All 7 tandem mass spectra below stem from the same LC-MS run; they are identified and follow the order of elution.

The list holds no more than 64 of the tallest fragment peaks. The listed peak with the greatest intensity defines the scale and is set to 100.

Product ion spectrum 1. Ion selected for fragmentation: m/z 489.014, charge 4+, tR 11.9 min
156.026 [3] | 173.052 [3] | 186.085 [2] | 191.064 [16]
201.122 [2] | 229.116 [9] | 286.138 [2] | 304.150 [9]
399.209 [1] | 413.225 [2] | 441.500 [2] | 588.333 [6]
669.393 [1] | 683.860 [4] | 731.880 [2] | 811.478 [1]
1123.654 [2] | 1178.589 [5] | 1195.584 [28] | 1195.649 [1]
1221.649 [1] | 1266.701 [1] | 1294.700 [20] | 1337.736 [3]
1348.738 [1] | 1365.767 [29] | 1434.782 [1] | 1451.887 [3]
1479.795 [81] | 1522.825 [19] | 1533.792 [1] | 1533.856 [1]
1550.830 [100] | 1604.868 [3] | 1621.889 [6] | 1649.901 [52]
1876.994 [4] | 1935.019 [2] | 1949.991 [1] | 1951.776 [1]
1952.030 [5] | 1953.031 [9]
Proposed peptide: KPRPTRAEGSDVANAVLDG [90%]
Formula: C81H137N27O29; Calculated monoisotopic mass: 1952.0076 Da; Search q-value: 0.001
What each peak is: b15 = 1550.830, b14 = 1479.795, b16 = 1649.901, b13 = 1365.767, b12 = 1294.700, a15 = 1522.825, y2 = 191.064, parent = 1953.031, y3 = 304.150, b17+++ = 588.333, a16 = 1621.889, b11-NH3 = 1178.589, y2-H2O = 173.052, a13 = 1337.736, b14-NH3++ = 731.880, y3-H2O = 286.138, b15-NH3 = 1533.792, b11 = 1195.649, a12 = 1266.701, b13-NH3 = 1348.738, b11+++ = 399.209

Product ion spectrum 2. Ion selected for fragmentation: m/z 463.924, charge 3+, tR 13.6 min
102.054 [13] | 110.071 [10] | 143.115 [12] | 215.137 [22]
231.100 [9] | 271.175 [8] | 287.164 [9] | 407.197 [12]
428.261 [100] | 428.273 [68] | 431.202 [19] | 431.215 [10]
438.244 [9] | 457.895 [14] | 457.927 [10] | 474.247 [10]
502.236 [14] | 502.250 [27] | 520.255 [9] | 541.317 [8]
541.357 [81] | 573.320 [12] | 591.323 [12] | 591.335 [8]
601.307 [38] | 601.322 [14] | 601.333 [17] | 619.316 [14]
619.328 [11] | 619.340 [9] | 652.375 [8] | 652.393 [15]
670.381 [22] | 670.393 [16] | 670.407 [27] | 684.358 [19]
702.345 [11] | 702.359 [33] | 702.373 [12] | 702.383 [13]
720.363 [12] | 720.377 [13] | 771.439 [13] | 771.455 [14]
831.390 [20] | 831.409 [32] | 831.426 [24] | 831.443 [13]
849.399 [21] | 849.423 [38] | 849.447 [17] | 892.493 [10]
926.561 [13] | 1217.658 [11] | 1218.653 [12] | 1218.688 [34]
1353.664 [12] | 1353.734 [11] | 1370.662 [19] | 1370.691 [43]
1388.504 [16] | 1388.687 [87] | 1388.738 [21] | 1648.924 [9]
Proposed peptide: EYRAVTELGRPV [99%]
Formula: C61H100N18O19; Calculated monoisotopic mass: 1388.7412 Da; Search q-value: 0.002
What each peak is: y4 = 428.261, y5 = 541.357, b5-H2O = 601.307, b6-H2O = 702.359, b7-H2O = 831.409, y2 = 215.137, b7 = 849.399, b3-H2O = 431.202, y6 = 670.393, b4-H2O = 502.236, b5 = 619.316, a1 = 102.054, y7 = 771.439, b6 = 720.363, a5 = 591.323, parent-H2O+++ = 457.927, b4 = 520.255, y6-H2O = 652.375, y5++ = 271.175

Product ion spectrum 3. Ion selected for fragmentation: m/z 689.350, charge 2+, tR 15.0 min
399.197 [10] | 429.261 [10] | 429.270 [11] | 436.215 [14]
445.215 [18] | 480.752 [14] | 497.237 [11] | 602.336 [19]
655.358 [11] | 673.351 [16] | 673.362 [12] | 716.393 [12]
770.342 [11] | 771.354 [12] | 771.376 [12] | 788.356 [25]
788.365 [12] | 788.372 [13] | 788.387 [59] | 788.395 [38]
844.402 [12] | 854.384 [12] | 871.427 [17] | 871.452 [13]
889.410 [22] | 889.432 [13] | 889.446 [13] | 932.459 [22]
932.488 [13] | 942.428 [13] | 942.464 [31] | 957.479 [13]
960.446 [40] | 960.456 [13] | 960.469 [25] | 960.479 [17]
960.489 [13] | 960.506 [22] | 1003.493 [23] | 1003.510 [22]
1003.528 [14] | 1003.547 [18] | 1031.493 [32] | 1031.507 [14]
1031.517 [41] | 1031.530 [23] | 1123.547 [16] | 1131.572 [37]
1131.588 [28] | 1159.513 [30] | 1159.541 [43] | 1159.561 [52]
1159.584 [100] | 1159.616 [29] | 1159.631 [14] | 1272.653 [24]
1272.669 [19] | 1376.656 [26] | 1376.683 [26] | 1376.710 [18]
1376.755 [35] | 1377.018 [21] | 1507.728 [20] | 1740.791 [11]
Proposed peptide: RSWTAADTAAQIS [99%]
Formula: C58H92N18O21; Calculated monoisotopic mass: 1376.6684 Da; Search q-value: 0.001
What each peak is: b11 = 1159.541, a11 = 1131.572, b10 = 1031.493, b12 = 1272.653, a10 = 1003.493, b8 = 889.410, a9 = 932.459, b8++ = 445.215, b8-H2O = 871.427, b6 = 673.351, b8-H2O++ = 436.215, b9 = 960.456, b9-H2O = 942.428, b7 = 788.372, b7-NH3 = 771.354, b7-H2O = 770.342

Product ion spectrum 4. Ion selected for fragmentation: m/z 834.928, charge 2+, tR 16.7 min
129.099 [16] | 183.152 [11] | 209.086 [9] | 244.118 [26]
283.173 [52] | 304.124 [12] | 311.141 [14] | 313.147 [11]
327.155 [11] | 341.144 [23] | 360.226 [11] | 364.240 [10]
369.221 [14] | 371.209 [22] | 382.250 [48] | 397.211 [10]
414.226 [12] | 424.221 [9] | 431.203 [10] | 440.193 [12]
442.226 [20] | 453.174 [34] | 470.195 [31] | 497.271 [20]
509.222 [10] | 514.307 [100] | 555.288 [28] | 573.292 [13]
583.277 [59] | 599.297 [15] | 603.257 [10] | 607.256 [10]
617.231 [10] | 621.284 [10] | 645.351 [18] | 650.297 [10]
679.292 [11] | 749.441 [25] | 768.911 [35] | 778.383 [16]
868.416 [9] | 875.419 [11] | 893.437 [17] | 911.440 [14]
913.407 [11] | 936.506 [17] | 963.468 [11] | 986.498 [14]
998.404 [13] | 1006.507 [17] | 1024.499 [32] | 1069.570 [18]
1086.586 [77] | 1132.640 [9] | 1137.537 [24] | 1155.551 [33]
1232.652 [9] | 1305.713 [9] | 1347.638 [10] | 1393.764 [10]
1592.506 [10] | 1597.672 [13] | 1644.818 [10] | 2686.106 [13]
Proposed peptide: LPENEPGSSIMPGKVN [90%]
Formula: C71H117N19O25S; Calculated monoisotopic mass: 1667.8189 Da; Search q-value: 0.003
What each peak is: y5 = 514.307, y11 = 1086.586, b5 = 583.277, int(PGKV) = 382.250, b15++ = 768.911, b11 = 1155.551, b10 = 1024.499, int(PENE) = 470.195, a5 = 555.288, b11-H2O = 1137.537, y5-NH3 = 497.271, y6 = 645.351, y11-NH3 = 1069.570, b10-H2O = 1006.507, b9-H2O = 893.437, y15++ = 778.383, y12-H2O++ = 599.297, b9 = 911.440, y8-H2O++ = 414.226, y3 = 360.226, a2 = 183.152

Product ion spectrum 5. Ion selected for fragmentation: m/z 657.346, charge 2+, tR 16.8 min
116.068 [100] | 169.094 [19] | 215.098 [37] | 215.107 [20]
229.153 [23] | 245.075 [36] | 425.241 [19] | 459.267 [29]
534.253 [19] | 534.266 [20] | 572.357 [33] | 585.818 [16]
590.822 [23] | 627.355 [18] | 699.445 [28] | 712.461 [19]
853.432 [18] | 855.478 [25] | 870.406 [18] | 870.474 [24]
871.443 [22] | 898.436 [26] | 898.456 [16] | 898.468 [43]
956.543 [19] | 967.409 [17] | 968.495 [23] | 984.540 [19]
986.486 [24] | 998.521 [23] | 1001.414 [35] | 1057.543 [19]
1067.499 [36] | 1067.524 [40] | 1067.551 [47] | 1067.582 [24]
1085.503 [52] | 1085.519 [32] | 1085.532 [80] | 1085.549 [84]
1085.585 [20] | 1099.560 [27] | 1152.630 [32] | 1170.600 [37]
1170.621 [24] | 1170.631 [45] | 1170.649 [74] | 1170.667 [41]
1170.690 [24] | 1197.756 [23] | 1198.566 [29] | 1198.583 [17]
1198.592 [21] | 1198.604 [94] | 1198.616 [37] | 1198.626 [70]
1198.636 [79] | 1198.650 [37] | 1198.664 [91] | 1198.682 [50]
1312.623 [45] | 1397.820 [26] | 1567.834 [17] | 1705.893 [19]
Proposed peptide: VDEDGVVRGASIP [99%]
Formula: C55H92N16O21; Calculated monoisotopic mass: 1312.6623 Da; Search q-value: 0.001
What each peak is: y1 = 116.068, b12 = 1198.604, b11-H2O = 1067.524, a12 = 1170.600, b11 = 1085.519, y11 = 1099.560, y9 = 855.478, b12-H2O++ = 590.822, b10 = 998.521, y2 = 229.153, b2 = 215.107, b11-H2O++ = 534.253, b8 = 870.406, b8-NH3 = 853.432

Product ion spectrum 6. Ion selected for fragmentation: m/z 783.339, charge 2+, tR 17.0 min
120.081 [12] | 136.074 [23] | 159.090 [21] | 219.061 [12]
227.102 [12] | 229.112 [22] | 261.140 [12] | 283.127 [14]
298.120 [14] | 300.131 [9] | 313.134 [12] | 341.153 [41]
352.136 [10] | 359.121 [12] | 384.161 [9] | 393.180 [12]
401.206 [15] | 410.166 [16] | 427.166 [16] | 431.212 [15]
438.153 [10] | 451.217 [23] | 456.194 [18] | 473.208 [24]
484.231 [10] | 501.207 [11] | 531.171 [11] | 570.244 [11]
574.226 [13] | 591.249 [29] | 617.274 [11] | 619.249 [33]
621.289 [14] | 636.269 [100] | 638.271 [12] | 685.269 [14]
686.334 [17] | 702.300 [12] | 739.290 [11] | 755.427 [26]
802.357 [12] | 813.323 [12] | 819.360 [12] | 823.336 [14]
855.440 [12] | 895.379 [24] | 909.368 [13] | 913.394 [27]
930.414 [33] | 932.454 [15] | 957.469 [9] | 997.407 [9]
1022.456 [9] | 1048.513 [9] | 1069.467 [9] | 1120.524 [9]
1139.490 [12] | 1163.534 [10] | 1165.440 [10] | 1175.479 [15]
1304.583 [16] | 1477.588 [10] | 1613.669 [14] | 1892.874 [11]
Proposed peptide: VEWESNGQPENNY [90%]
Formula: C67H92N18O26; Calculated monoisotopic mass: 1564.6430 Da; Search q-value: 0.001
What each peak is: y5 = 636.269, int(PEN) = 341.153, b8 = 930.414, y5-NH3 = 619.249, b8-NH3 = 913.394, immonium Y = 136.074, b2 = 229.112, immonium W = 159.090, y3 = 410.166, b10-NH3 = 1139.490, b7 = 802.357, y9 = 1022.456, int(NGQ) = 300.131

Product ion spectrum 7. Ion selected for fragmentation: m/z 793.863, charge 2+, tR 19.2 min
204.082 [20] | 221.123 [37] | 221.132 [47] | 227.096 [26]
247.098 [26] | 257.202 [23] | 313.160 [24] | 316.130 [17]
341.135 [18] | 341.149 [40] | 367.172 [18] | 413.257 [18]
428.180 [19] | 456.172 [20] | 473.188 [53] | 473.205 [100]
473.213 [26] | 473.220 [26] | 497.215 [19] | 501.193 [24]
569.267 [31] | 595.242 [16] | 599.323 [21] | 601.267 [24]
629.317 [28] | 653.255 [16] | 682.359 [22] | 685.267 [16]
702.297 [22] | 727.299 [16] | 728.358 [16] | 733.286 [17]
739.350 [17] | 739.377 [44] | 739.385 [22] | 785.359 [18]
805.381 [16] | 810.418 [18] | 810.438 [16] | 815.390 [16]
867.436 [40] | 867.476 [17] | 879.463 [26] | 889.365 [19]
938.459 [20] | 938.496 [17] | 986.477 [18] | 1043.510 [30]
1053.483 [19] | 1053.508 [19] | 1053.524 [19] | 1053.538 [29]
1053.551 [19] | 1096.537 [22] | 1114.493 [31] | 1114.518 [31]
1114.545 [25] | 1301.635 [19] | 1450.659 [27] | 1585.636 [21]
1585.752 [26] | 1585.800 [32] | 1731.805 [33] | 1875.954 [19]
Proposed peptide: IAVEWESNGQPENN [90%]
Formula: C67H99N19O26; Calculated monoisotopic mass: 1585.7009 Da; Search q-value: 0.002
What each peak is: y4 = 473.205, b10 = 1114.518, y2 = 247.098, y5 = 601.267, b10-H2O = 1096.537, b5 = 599.323, y4-NH3 = 456.172, b9 = 986.477, parent-NH3++ = 785.359, b6 = 728.358, b7 = 815.390

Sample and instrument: The sample under study is from Homo sapiens. HLA-DQ affinity purification with SPVL3 antibody from cell pellets, acid elution, offline C18 RP-HPLC fractionation at pH 2 (2-min fractions), with iRT peptides added; nanoLC C18 gradient, TripleTOF 5600, positive mode IDA with CID. No digest: the peptides were measured without adding a protease. Measurements were performed with TripleTOF 5600 as the instrument.